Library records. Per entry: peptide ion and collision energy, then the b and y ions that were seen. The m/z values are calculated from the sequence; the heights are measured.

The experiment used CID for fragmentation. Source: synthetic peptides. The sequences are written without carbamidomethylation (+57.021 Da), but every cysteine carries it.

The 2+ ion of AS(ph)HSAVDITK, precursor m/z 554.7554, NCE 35
239.043 4 b2
248.160 10 y2
267.589 1 b5(2+)
288.174 3 y5(2+)
361.245 49 y3
367.208 2 y7(2+)
374.637 1 b7(2+)
376.102 9 b3
431.179 1 b8(2+)
435.738 100 y8(2+)
463.134 8 b4
476.271 26 y4
481.703 21 b9(2+)
519.237 19 y9(2+)
534.171 10 b5
575.340 12 y5
633.239 15 b6
646.377 19 y6
733.409 37 y7
748.266 20 b7
861.350 7 b8
870.468 1 y8
962.398 10 b9

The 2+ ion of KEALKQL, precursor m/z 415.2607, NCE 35
132.102 25 y1
221.637 3 b4(2+)
258.145 12 b2
260.160 25 y2
285.684 3 b5(2+)
286.692 3 y5(2+)
329.182 9 b3
349.713 84 b6(2+)
351.213 6 y6(2+)
388.255 91 y3
442.266 31 b4
501.340 16 y4
570.361 100 b5
572.377 38 y5
698.420 12 b6
701.419 66 y6

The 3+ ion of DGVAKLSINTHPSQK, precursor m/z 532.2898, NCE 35
173.056 4 b2
272.124 9 b3
275.171 4 y2
298.661 13 y5(2+)
336.190 7 b7(2+)
343.161 11 b4
349.185 9 y6(2+)
362.203 7 y3
392.732 4 b8(2+)
406.206 13 y7(2+)
449.753 2 b9(2+)
459.256 100 y4
462.749 13 y8(2+)
471.256 11 b5
500.277 39 b10(2+)
506.265 54 y9(2+)
562.807 39 y10(2+)
568.807 33 b11(2+)
584.340 11 b6
596.315 15 y5
617.333 7 b12(2+)
626.854 28 y11(2+)
660.849 24 b13(2+)
662.373 96 y12(2+)
671.372 15 b7
697.363 17 y6
711.907 28 y13(2+)
724.878 63 b14(2+)
740.418 20 y14(2+)
784.456 9 b8
811.406 13 y7
898.499 9 b9
999.547 9 b10
1136.606 2 b11

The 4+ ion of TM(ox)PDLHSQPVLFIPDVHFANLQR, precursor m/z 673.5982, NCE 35
249.090 4 b2
463.705 1 b8(2+)
492.772 7 y8(2+)
561.766 2 b10(2+)
589.330 4 y15(3+)
598.812 8 y10(2+)
601.342 2 y5
618.308 1 b11(2+)
655.354 3 y11(2+)
691.842 2 b12(2+)
728.888 5 y12(2+)
744.408 11 y19(3+)
748.410 5 y6
785.430 6 y13(2+)
815.101 100 y21(3+)
854.424 1 b15(2+)
883.491 7 y15(2+)
926.404 2 b8
1196.617 2 y10

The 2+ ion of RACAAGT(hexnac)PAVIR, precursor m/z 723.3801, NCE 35
228.146 5 b2
288.203 7 y2
387.271 6 y3
388.176 7 b3
446.203 2 b7(2+)
458.309 1 y4
459.213 8 b4
494.729 3 b8(2+)
529.796 2 y9(2+)
530.250 12 b5
555.361 34 y5
587.272 9 b6
609.811 3 y10(2+)
636.324 4 b11(2+)
645.330 8 y11(2+)
891.399 11 b7
916.510 16 y7
987.547 30 y8
988.452 5 b8
1058.584 9 y9
1059.489 17 b9
1158.557 30 b10
1218.615 12 y10
1271.641 100 b11
1289.652 55 y11

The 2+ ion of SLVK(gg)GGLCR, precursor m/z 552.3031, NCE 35
175.119 3 y1
201.123 12 b2
253.131 1 y4(2+)
271.668 7 b4(2+)
300.192 10 b3
335.150 10 y2
402.711 31 y6(2+)
448.234 5 y3
452.245 100 y7(2+)
465.247 2 b8(2+)
505.255 12 y4
508.787 5 y8(2+)
542.330 77 b4
562.277 82 y5
599.351 6 b5
656.373 2 b6
769.457 7 b7
804.414 41 y6
903.483 12 y7
929.487 5 b8

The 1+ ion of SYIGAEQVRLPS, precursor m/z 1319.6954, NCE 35
472.288 3 y4
492.245 3 b5
571.356 3 y5
621.288 4 b6
699.415 29 y6
749.346 6 b7
828.457 3 y7
848.415 9 b8
899.495 4 y8
956.516 10 y9
1004.516 100 b9
1069.600 8 y10
1117.600 39 b10
1214.653 16 b11
1232.663 45 y11

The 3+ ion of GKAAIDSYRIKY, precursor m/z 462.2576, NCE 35
182.081 3 y1
186.124 8 b2
257.161 2 b3
278.658 2 b6(2+)
328.198 2 b4
371.716 1 y5(2+)
403.706 1 b8(2+)
415.232 17 y6(2+)
423.260 2 y3
441.282 9 b5
472.745 2 y7(2+)
529.287 7 y8(2+)
538.298 2 b10(2+)
556.309 7 b6
564.806 21 y9(2+)
600.325 100 y10(2+)
602.346 18 b11(2+)
829.457 1 y6
944.484 2 y7

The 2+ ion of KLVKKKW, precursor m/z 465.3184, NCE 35
205.097 18 y1
235.178 1 b4(2+)
242.186 14 b2
299.226 3 b5(2+)
333.192 28 y2
341.255 14 b3
344.729 17 y5(2+)
363.273 100 b6(2+)
401.271 42 y6(2+)
469.350 17 b4
589.382 20 y4
597.445 44 b5
688.450 37 y5
725.540 37 b6
801.535 31 y6

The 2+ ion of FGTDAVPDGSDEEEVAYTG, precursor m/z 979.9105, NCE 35
340.150 8 y3
411.187 6 y4
421.172 4 b4
492.209 8 b5
510.256 2 y5
591.277 87 b6
639.298 4 y6
768.341 4 y7
897.384 8 y8
947.411 9 b10
1191.480 4 b12
1320.523 2 b13
1368.544 100 y13
1449.565 4 b14
1467.612 2 y14
1548.634 32 b15
1619.671 30 b16
1782.734 4 b17

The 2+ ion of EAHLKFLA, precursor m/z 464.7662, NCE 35
203.139 5 y2
226.119 5 b4(2+)
338.146 11 b3
350.207 5 y3
363.700 5 b6(2+)
364.726 100 y6(2+)
400.245 16 y7(2+)
420.242 55 b7(2+)
451.230 5 b4
478.302 18 y4
579.325 5 b5
591.386 18 y5
726.393 3 b6
728.445 5 y6
839.477 3 b7

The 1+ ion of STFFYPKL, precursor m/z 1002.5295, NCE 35
336.155 5 b3
357.250 100 y3
483.224 14 b4
520.313 34 y4
646.287 18 b5
667.381 22 y5
743.340 7 b6
814.450 16 y6
871.435 3 b7
915.497 2 y7

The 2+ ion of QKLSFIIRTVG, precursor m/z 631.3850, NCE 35
370.245 12 b3
432.257 25 y4
544.335 6 b9(2+)
545.341 31 y5
593.869 100 b10(2+)
658.425 25 y6
805.493 19 y7
830.513 6 b7
892.525 31 y8
1005.609 31 y9